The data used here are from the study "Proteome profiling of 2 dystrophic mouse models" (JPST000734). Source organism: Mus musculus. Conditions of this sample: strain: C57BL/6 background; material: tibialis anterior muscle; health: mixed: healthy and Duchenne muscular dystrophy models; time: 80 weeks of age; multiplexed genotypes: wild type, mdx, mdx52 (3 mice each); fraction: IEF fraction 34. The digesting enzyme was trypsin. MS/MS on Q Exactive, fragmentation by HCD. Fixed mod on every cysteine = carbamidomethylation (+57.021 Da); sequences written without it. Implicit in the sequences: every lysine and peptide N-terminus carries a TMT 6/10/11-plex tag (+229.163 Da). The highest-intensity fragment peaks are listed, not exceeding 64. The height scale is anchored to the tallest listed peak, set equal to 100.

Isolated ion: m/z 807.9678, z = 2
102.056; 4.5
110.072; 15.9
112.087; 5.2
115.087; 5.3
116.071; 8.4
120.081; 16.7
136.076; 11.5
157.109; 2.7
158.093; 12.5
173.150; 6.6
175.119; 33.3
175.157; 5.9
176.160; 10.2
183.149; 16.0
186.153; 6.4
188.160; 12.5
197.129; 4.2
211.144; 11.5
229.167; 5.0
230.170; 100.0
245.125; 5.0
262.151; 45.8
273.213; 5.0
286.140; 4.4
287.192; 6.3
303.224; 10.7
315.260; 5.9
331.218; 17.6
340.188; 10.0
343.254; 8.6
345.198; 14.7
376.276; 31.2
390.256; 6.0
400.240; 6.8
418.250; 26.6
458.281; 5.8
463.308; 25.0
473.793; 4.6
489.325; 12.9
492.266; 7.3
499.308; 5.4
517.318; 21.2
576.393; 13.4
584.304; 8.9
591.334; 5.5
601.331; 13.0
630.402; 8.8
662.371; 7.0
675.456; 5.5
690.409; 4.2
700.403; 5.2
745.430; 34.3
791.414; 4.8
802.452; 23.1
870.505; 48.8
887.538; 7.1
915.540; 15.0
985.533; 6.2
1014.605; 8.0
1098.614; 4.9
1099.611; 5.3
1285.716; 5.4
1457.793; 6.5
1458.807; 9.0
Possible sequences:
* TSVLDGIVPIESR: 99%
Mods: only the fixed ones
Chemical formula: C68[13C]4H124N17[15N]O23
Mass error: +1.2 ppm
Matched intensity: 66%
Bond coverage: 10 of 12
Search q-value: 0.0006
Protein: Protein ELYS (Ahctf1, Q8CJF7)
Species: Mus musculus
Observed mass: 1613.921 Da
Residues the ladder does not order: P9-E11
What each peak is: 102.056 imm E, 112.087 imm R-NH3, 157.109 y1-H2O+, 158.093 y1-NH3+, 175.119 y1+, 183.149 internal-PI-CO, 197.129 internal-VP, 211.144 internal-PI, 230.170 tag ion, 245.125 y2-NH3+, 262.151 y2+, 286.140 internal-LDG, 303.224 a1+, 331.218 b1+, 340.188 internal-PIE, 390.256 a2+, 400.240 b2-H2O+, 418.250 b2+, 489.325 a3+, 499.308 b3-H2O+, 517.318 b3+, 584.304 y5-NH3+, 601.331 y5+, 630.402 b4+, 700.403 y6+, 745.430 b5+, 802.452 b6+, 870.505 y8+, 887.538 a7+, 915.540 b7+, 985.533 y9+, 1014.605 b8+, 1098.614 y10+, 1099.611 y10+ isotope